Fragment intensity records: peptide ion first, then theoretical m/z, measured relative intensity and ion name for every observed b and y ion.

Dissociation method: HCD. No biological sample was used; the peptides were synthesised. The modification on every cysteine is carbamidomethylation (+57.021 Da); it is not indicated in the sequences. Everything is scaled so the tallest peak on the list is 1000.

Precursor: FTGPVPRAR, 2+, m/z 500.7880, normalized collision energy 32
[175.12,840][y1] [246.16,70][y2] [249.12,210][b2] [250.16,80][y4 2+] [348.22,230][y6 2+]
[376.73,1000][y7 2+] [427.25,820][y8 2+] [499.31,330][y4] [502.27,60][b5] [598.38,50][y5]
[695.43,180][y6] [752.45,520][y7] [755.42,90][b7] [853.50,90][y8]

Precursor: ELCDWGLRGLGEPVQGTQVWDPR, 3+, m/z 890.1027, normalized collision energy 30
[175.12,40][y1] [243.13,30][b2] [272.17,1000][y2] [387.20,20][y3] [403.16,20][b3]
[543.77,10][y9 2+] [573.28,60][y4] [593.30,10][y10 2+] [641.83,60][y11 2+] [672.35,50][y5]
[693.83,20][b12 2+] [742.35,10][b13 2+] [791.89,20][b14 2+] [800.40,50][y6] [884.43,30][b16 2+]
[901.45,30][y7] [958.47,190][y8] [983.02,30][y18 2+] [1030.48,20][b8] [1048.52,10][b19 2+]
[1076.06,30][y19 2+] [1086.53,140][y9] [1133.57,30][y20 2+] [1185.60,30][y10] [1200.58,30][b10]
[1213.59,50][y21 2+] [1257.60,20][b11] [1282.65,60][y11] [1386.65,190][b12] [1468.72,10][y13]
[1582.77,40][b14]

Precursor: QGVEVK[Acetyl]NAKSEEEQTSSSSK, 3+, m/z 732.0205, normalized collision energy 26
[147.11,20][y1] [186.09,100][b2] [234.14,20][y2] [285.16,150][b3] [321.18,20][y3]
[408.21,50][y4] [414.20,20][b4] [495.24,130][y5] [513.27,70][b5] [596.29,170][y6]
[599.76,10][y11 2+] [663.80,130][y12 2+] [671.34,20][b12 2+] [699.32,140][y13 2+] [724.35,150][y7]
[756.34,500][y14 2+] [841.40,1000][y15 2+] [853.39,150][y8] [890.93,580][y16 2+] [955.45,700][y17 2+]
[982.43,160][y9] [1004.99,220][y18 2+] [1024.47,20][b19 2+] [1033.50,240][y19 2+] [1111.47,30][y10]
[1198.51,210][y11]